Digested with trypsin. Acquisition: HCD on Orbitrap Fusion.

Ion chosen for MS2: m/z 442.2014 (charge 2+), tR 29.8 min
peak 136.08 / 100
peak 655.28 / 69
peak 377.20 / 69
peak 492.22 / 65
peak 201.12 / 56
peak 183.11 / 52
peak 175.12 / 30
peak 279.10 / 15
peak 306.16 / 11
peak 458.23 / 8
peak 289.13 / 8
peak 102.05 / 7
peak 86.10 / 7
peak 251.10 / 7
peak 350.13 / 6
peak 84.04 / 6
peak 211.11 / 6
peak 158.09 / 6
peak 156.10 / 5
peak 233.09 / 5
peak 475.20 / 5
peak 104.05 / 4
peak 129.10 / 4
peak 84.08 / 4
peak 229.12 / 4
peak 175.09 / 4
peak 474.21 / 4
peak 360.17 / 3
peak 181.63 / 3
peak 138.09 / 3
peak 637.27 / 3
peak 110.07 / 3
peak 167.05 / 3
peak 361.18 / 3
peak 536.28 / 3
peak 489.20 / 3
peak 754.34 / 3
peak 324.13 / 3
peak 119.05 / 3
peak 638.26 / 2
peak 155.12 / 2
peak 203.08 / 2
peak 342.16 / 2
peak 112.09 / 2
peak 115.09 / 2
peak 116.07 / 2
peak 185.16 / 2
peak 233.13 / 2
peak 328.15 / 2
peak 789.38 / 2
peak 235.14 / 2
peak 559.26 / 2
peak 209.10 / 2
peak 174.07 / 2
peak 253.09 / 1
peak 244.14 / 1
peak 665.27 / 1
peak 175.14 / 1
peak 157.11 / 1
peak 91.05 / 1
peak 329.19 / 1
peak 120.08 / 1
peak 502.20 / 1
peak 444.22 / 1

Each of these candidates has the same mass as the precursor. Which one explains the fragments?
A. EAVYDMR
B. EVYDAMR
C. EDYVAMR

Selected: B, EVYDAMR. Series b and y, matched ions: 4 for A, 7 for B and 4 for C.

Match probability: 99%
Identified fragments:
84.04: immonium E-18
102.05: a1
104.05: immonium M
112.09: immonium R-17
136.08: immonium Y
157.11: y1-18
158.09: y1-17
175.09: AM-28 internal
175.12: y1
201.12: a2
203.08: AM internal
211.11: b2-18
229.12: b2
251.10: YD-28 internal
279.10: YD internal
289.13: y2-17
306.16: y2
328.15: y5(2+)
350.13: YDA internal
360.17: y3-17
377.20: y3
474.21: y4-18
475.20: y4-17
489.20: b4-18
492.22: y4
637.27: y5-18
638.26: y5-17
655.28: y5